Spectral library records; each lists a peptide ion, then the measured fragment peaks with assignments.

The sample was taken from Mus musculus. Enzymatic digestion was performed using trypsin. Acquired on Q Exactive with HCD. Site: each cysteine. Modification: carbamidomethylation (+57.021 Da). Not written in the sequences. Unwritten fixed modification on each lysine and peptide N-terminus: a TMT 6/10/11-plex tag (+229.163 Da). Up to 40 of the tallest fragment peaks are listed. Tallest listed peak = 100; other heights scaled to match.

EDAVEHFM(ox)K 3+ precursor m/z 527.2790
{110.072, 100%} <H immonium>
{230.170, 60%} <intact tag>
{459.313, 50%} <y_2-64>
{773.387, 43%} <b_5>
{545.277, 39%} <b_3>
{606.381, 38%} <y_3-64>
{376.276, 33%} <y_1>
{474.239, 32%} <b_2>
{644.345, 30%} <b_4>
{120.081, 18%} <F immonium>
{455.727, 16%} <b_6(2+)>
{413.753, 13%}
{202.107, 12%}
{431.792, 12%}
{257.139, 10%} <int HF-28>
{249.098, 10%} <int EH-18>
{221.103, 9%}
{713.397, 9%}
{616.351, 9%} <a_4>
{477.800, 9%}
{102.055, 8%} <E immonium>
{158.118, 8%}
{345.197, 8%}
{745.391, 8%} <a_5>
{359.213, 7%} <b_1>
{175.119, 7%}
{285.135, 7%} <int HF>
{505.322, 7%}
{245.150, 6%}
{267.109, 6%} <int EH>
{372.224, 6%}
{388.893, 6%}
{248.181, 5%}
{285.182, 5%}
{188.128, 5%}
{273.212, 5%}
{188.160, 5%}
{523.311, 5%} <y_2>
{343.254, 5%}
{712.893, 4%}
Certainty: confident, 99%

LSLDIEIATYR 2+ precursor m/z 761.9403
{865.479, 100%} <y_7>
{230.171, 97%} <intact tag>
{1351.756, 84%}
{175.119, 57%} <y_1>
{246.166, 57%}
{623.352, 51%} <y_5>
{1350.752, 49%} <b_10 M+2>
{1349.752, 43%} <b_10 M+1>
{1348.747, 29%} <b_10>
{1164.631, 24%}
{136.076, 22%} <Y immonium>
{376.276, 21%}
{172.118, 20%}
{237.124, 17%}
{658.401, 17%} <b_4>
{1334.735, 16%}
{321.156, 16%} <y_2-17>
{447.314, 16%}
{980.508, 15%} <y_8>
{900.525, 15%} <b_6>
{158.093, 15%} <y_1-17>
{206.093, 15%}
{219.175, 14%}
{338.182, 14%} <y_2>
{175.128, 13%}
{110.072, 13%}
{173.128, 13%}
{243.135, 13%}
{315.260, 13%} <a_1>
{1093.590, 12%} <y_9>
{120.081, 12%}
{414.292, 11%}
{343.256, 11%} <b_1>
{157.134, 10%}
{300.156, 10%}
{752.394, 10%} <y_6>
{1332.721, 10%}
{116.071, 9%}
{201.124, 9%}
{331.255, 9%}
Certainty: confident, 99%

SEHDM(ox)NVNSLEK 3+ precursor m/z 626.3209
{349.669, 100%} <b_4(2+)>
{376.275, 53%} <y_1>
{230.170, 42%} <intact tag>
{505.318, 42%} <y_2>
{446.245, 40%} <b_2>
{188.128, 39%}
{423.187, 36%} <b_5(2+)>
{480.208, 34%} <b_6(2+)>
{448.209, 30%}
{391.187, 26%}
{292.155, 25%} <b_3(2+)>
{819.476, 24%} <y_5>
{698.329, 23%} <b_4>
{158.117, 21%}
{110.072, 21%} <H immonium>
{705.434, 19%} <y_4>
{583.304, 19%} <b_3>
{375.249, 18%}
{278.158, 16%}
{618.402, 16%} <y_3>
{466.208, 15%}
{457.697, 13%}
{1065.654, 12%}
{186.076, 12%}
{425.698, 10%}
{487.308, 10%} <y_2-18>
{434.211, 10%}
{313.676, 10%}
{802.451, 9%} <y_5-17>
{475.232, 9%}
{439.696, 9%}
{418.249, 9%} <a_2>
{555.306, 8%} <a_3>
{317.202, 8%} <b_1>
{507.231, 8%}
{515.745, 7%}
{144.102, 7%}
{878.534, 7%}
{497.743, 7%}
{399.701, 7%}
Certainty: confident, 99%